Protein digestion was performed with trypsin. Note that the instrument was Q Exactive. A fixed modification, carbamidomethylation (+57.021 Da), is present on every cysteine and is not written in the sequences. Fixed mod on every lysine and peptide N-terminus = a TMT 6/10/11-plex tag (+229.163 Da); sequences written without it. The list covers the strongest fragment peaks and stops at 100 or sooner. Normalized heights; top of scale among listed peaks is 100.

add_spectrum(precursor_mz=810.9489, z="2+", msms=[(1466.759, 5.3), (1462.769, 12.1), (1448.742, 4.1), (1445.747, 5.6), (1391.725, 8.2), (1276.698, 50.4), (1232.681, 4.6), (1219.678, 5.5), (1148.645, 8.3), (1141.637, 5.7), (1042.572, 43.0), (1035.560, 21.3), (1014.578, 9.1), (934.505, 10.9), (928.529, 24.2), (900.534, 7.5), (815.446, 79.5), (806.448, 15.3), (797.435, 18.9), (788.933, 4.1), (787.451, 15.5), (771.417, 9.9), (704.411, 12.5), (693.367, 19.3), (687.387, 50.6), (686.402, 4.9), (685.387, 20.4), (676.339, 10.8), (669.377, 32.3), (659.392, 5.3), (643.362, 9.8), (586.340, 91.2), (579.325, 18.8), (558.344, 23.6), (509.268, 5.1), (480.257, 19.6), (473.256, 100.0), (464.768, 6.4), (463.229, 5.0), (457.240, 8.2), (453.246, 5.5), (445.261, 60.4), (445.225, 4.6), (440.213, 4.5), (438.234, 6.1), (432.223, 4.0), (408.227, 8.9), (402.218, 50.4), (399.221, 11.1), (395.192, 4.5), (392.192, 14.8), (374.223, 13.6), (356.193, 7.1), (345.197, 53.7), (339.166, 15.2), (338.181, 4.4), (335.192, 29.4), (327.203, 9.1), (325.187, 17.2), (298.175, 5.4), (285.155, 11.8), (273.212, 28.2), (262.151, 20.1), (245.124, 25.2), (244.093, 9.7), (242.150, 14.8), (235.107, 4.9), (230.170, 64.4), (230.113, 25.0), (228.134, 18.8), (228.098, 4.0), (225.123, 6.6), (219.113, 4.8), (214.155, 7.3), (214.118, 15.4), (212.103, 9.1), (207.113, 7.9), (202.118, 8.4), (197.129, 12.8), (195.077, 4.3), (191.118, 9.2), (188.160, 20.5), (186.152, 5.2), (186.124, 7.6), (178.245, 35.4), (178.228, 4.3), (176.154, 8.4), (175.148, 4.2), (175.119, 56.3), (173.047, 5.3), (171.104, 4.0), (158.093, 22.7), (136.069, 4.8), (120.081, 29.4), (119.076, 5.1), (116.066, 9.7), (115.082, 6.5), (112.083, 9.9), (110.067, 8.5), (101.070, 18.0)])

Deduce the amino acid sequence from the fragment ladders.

Converting the precursor at m/z 810.9489 (2+) to neutral mass gives 1619.883 Da.

Start at 19.018 (water plus a proton) and follow the y series from the C-terminus:
y1 175.119: +156.101 = R
y2 262.151: +87.032 = S
y4 480.257: +218.106 = a gap consistent with A + F
y5 579.325: +99.068 = V
y6 693.367: +114.042 = N
y7 806.448: +113.081 = L/I
y8 934.505: +128.057 = Q
y9 1035.560: +101.055 = T
y10 1148.645: +113.085 = L/I
y11 1219.678: +71.033 = A
y12 1276.698: +57.020 = G
Last y -> MH+ (whole peptide): 344.19 = D with the terminal +229.16

b ladder, read from the N-terminal end, beginning with a proton (1.007):
b1 345.197: +344.190 = D with the terminal +229.16
b2 402.218: +57.021 = G
b3 473.256: +71.038 = A
b4 586.340: +113.084 = L/I
b5 687.387: +101.047 = T
b6 815.446: +128.059 = Q
b7 928.529: +113.083 = L/I
b8 1042.572: +114.043 = N
b9 1141.637: +99.065 = V

Together the steps give DGALTQLNV[218.106 Da]SR, with each open stretch written as its mass. L is written for L/I.

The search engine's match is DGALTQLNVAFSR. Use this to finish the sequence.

AF weighs 218.106, for the gap of 218.106.
Total: 1619.883 Da calculated, 1619.883 Da from the precursor.

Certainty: near certain
Peaks accounted for: 175.119 [y1+], 262.151 [y2+], 480.257 [y4+], 579.325 [y5+], 693.367 [y6+], 806.448 [y7+], 934.505 [y8+], 1035.560 [y9+], 1148.645 [y10+], 1219.678 [y11+], 1276.698 [y12+], 345.197 [b1+], 402.218 [b2+], 473.256 [b3+], 586.340 [b4+], 687.387 [b5+], 815.446 [b6+], 928.529 [b7+], 1042.572 [b8+], 1141.637 [b9+], 158.093 [y1-NH3+], 245.124 [y2-NH3+], 392.192 [y3-NH3+], 463.229 [y4-NH3+], 676.339 [y6-NH3+], 338.181 [y6-H2O++], 669.377 [b5-H2O+], 797.435 [b6-H2O+], 374.223 [a2+], 445.261 [a3+], 558.344 [a4+], 659.392 [a5+], 787.451 [a6+], 900.534 [a7+], 1014.578 [a8+], 186.124 [NV-CO internal], 191.118 [AF-CO internal], 202.118 [TQ-CO internal], 207.113 [FS-CO internal], 212.103 [TQ-H2O internal], 214.118 [NV internal], 214.155 [QL-CO internal], 219.113 [AF internal], 228.134 [LN internal], 230.113 [TQ internal], 235.107 [FS internal], 242.150 [QL internal], 285.155 [NVA internal], 327.203 [LNV internal], 356.193 [QLN internal], 432.223 [NVAF internal], 457.240 [TQLN internal], 101.070 [imm Q], 120.081 [imm F], 230.170 [intact tag]